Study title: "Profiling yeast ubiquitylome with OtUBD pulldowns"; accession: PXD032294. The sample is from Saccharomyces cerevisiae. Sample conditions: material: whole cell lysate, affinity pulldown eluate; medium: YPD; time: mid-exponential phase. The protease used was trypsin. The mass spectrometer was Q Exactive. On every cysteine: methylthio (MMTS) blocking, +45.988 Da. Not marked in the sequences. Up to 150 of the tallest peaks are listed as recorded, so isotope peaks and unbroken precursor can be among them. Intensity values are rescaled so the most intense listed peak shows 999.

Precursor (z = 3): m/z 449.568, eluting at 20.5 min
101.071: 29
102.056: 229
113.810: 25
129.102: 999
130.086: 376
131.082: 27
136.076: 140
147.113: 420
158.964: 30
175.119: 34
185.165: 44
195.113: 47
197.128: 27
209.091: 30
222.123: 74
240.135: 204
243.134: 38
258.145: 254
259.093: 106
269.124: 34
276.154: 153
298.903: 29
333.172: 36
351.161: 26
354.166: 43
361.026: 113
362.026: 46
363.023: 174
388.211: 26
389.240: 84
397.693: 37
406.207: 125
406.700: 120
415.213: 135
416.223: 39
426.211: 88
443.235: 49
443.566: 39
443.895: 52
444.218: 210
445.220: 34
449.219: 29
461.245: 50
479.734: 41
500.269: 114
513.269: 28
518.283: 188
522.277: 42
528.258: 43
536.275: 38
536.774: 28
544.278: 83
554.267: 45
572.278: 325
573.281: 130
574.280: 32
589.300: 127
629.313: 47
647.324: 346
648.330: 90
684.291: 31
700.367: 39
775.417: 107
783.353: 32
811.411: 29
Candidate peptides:
1) ERGTQKEELEK: near certain, 99%
PTMs: none
Chemical formula: C55H95N17O22
Monoisotopic mass: 1345.6838 Da
Matched intensity: 76%
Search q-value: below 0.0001
Protein match: Vacuolar transporter chaperone 3 complex subunit 3 (VTC3, Q02725)
Location: 387-397
Organism: Saccharomyces cerevisiae
Order not shown by the fragments: E1-T4
Labelled peaks: 101.071 [imm Q], 102.056 [a1], 129.102 [y1-H2O], 130.086 [y1-NH3], 147.113 [y1], 243.134 [EL internal], 258.145 [y2-H2O], 259.093 [EE internal], 269.124 [b2-NH3], 276.154 [y2], 388.211 [y6^2+], 389.240 [y3], 406.207 [b7-H2O^2+], 406.700 [b7-NH3^2+], 415.213 [b7^2+], 416.223 [a4], 426.211 [b4-H2O], 443.235 [y7-H2O^2+], 443.895 [precursor-NH3^3+], 444.218 [b4], 445.220 [b4 13C], 479.734 [b8^2+], 500.269 [y4-H2O], 518.283 [y4], 522.277 [y9-H2O^2+], 536.275 [b9^2+], 536.774 [b9^2+ 13C], 554.267 [b5-H2O], 572.278 [b5], 573.281 [b5 13C], 574.280 [b5 13C2], 629.313 [y5-H2O], 647.324 [y5], 648.330 [y5 13C], 700.367 [b6], 775.417 [y6], 811.411 [b7-H2O]